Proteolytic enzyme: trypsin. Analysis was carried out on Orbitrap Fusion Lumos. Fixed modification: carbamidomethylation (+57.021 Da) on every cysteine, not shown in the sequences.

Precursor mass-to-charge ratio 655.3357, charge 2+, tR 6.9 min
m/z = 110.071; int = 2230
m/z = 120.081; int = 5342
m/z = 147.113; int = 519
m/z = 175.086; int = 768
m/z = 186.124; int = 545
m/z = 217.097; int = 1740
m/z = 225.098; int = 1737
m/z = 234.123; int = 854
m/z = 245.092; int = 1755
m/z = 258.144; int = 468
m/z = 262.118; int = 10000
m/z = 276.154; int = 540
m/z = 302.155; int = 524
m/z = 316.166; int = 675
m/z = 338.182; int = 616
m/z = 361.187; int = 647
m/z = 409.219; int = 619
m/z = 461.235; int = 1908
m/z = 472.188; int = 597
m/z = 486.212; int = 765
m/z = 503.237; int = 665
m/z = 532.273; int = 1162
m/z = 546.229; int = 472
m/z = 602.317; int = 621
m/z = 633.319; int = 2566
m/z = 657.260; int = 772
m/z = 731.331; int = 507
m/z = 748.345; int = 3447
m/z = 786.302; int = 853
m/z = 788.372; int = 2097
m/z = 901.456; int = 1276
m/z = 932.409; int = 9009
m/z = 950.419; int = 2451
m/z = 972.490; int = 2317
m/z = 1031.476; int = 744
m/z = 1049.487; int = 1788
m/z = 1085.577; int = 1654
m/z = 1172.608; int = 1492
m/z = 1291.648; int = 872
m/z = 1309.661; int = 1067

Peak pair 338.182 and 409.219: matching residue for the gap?
The residue mass of alanine (A) is 71.037, which matches the gap of 71.037.

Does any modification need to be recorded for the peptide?
Nope.

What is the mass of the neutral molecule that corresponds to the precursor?
Computed: 1308.657 Da. Method: (m/z − 1.00728) × 2.

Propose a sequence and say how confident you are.
HSIAIGEVPACR
Match probability: 99%

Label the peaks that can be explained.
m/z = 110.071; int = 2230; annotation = immonium H
m/z = 120.081; int = 5342; annotation = ?
m/z = 147.113; int = 519; annotation = ?
m/z = 175.086; int = 768; annotation = ?
m/z = 186.124; int = 545; annotation = ?
m/z = 217.097; int = 1740; annotation = ?
m/z = 225.098; int = 1737; annotation = b2
m/z = 234.123; int = 854; annotation = ?
m/z = 245.092; int = 1755; annotation = ?
m/z = 258.144; int = 468; annotation = ?
m/z = 262.118; int = 10000; annotation = ?
m/z = 276.154; int = 540; annotation = ?
m/z = 302.155; int = 524; annotation = ?
m/z = 316.166; int = 675; annotation = ?
m/z = 338.182; int = 616; annotation = b3
m/z = 361.187; int = 647; annotation = ?
m/z = 409.219; int = 619; annotation = b4
m/z = 461.235; int = 1908; annotation = ?
m/z = 472.188; int = 597; annotation = ?
m/z = 486.212; int = 765; annotation = y4-NH3
m/z = 503.237; int = 665; annotation = y4
m/z = 532.273; int = 1162; annotation = ?
m/z = 546.229; int = 472; annotation = ?
m/z = 602.317; int = 621; annotation = ?
m/z = 633.319; int = 2566; annotation = ?
m/z = 657.260; int = 772; annotation = ?
m/z = 731.331; int = 507; annotation = ?
m/z = 748.345; int = 3447; annotation = ?
m/z = 786.302; int = 853; annotation = ?
m/z = 788.372; int = 2097; annotation = y7
m/z = 901.456; int = 1276; annotation = y8
m/z = 932.409; int = 9009; annotation = ?
m/z = 950.419; int = 2451; annotation = ?
m/z = 972.490; int = 2317; annotation = y9
m/z = 1031.476; int = 744; annotation = ?
m/z = 1049.487; int = 1788; annotation = ?
m/z = 1085.577; int = 1654; annotation = y10
m/z = 1172.608; int = 1492; annotation = y11
m/z = 1291.648; int = 872; annotation = ?
m/z = 1309.661; int = 1067; annotation = precursor